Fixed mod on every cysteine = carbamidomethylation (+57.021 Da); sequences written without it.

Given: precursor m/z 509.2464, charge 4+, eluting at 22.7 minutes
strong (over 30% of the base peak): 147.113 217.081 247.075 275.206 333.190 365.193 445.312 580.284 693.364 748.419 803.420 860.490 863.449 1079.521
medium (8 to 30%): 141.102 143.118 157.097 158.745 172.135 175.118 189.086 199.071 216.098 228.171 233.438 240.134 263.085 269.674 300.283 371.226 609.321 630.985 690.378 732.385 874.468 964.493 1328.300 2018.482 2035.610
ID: SQLHNIMMDTDSSEAVKK, probability 99%
Mods: none | Calculated monoisotopic mass: 2032.9558 Da | Mass error: +0.4 ppm | From protein: Translation initiation factor IF-2 (LOC106570110, A0A1S3M2Z4) | Protein positions: 39-56 | Species: Salmo salar
Ions assigned:
ion	m/z
y(1)	147.11
internal DT-CO	189.09
b(2)-NH3	199.07
b(2)	216.10
internal DT	217.08
internal VK	228.17
internal MD	247.08
y(2)	275.21
internal LHN	365.19
y(4)	445.31
b(5)	580.28
b(6)	693.36
y(7)	748.42
y(8)	863.45
y(9)	964.49
y(10)	1079.52

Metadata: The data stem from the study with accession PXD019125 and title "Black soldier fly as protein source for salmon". The sample originates from Salmo salar. Proteins were subjected to digestion with trypsin. Acquisition details: instrument Q Exactive, fragmentation HCD.